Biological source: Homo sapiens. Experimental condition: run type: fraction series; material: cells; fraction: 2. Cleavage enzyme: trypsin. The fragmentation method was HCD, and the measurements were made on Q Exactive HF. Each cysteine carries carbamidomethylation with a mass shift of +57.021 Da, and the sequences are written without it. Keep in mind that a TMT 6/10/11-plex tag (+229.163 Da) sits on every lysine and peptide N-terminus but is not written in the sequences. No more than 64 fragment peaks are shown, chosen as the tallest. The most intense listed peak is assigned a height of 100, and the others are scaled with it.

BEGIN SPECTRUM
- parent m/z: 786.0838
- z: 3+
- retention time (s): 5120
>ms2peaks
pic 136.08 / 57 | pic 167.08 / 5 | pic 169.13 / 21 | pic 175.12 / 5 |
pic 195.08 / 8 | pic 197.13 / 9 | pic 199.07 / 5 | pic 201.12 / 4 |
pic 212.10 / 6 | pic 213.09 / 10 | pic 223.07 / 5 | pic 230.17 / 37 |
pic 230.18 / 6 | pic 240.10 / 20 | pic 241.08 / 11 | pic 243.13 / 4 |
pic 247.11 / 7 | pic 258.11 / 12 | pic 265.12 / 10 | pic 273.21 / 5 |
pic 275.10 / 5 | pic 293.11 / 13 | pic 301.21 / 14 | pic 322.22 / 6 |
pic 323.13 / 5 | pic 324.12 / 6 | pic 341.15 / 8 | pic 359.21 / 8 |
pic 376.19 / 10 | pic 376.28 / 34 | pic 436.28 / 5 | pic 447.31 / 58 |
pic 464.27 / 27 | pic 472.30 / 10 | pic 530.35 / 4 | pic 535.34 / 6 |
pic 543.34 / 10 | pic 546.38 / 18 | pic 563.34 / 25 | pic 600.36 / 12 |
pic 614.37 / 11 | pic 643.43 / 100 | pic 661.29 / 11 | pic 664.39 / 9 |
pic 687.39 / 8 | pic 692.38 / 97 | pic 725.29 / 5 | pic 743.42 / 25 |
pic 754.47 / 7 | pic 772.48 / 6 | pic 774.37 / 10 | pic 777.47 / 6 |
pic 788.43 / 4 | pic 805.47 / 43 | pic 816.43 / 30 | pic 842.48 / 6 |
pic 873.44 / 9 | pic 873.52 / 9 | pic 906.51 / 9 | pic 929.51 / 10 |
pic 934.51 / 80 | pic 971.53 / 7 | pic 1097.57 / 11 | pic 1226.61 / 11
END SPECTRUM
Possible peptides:
1. AYVEIEYEQETEPVAK, probability 0.99
Calculated mass: 2355.2252 Da
Precursor mass error: +1.9 ppm
Share of listed intensity explained: 73%
Backbone bonds with an ion: 14 of 15
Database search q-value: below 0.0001
Measured neutral mass: 2355.230 Da
Order not fixed by the main ion series: Q9-E10
Peak labels: imm Y = 136.08; internal PV-CO = 169.13; internal PV = 197.13; tag ion = 230.17; internal EQ-H2O = 240.10; internal EI = 243.13; internal EQ = 258.11; internal EY-CO = 265.12; a1 = 273.21; internal EY-H2O = 275.10; internal EY = 293.11; b1 = 301.21; y4++ = 322.22; y1 = 376.28; a2 = 436.28; y2 = 447.31; b2 = 464.27; a3 = 535.34; y3 = 546.38; b3 = 563.34; y4 = 643.43; a4 = 664.39; b4 = 692.38; y5-H2O = 754.47; y5 = 772.48; a5 = 777.47; b5 = 805.47; y6 = 873.52; a6 = 906.51; b6 = 934.51; b7 = 1097.57; b8 = 1226.61